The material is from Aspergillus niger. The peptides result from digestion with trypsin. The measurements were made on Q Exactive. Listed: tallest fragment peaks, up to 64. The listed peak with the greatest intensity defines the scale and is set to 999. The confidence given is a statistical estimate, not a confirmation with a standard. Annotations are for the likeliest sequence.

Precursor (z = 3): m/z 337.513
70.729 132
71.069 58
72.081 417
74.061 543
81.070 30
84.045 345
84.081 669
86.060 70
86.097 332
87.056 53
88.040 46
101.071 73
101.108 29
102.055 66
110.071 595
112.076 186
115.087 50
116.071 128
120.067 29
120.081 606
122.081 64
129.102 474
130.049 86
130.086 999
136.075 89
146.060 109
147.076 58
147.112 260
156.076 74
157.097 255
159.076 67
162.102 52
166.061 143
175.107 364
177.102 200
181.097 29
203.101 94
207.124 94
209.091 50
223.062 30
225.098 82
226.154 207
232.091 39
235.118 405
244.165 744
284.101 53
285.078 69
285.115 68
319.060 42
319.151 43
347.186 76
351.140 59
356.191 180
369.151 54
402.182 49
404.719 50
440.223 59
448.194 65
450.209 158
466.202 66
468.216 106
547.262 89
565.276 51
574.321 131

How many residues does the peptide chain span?
It contains 10 residues.

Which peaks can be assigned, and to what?
72.081,immonium V
74.061,y1(2+)
84.081,immonium K-NH3
101.108,immonium K
110.071,immonium H
129.102,y1-H2O
130.086,y1-NH3
147.112,y1
175.107,a2
203.101,b2
207.124,y4-NH3(2+)
225.098,int HS
226.154,y2-H2O
232.091,int SGS
235.118,int PH
244.165,y2
347.186,y7-H2O(2+)
356.191,y7(2+)
369.151,int HSGS
404.719,y8(2+)
466.202,int PHSGS
574.321,y6

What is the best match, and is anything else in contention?
TTPHSGSVPK (98%)

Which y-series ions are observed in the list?
y1, y2, y6, y7 and y8.

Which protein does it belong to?
Uncharacterized protein (AnigIFM63604_005112, A0A9W5ZXC5), residues 92 to 101; the same sequence is also encoded elsewhere (other genes: 2).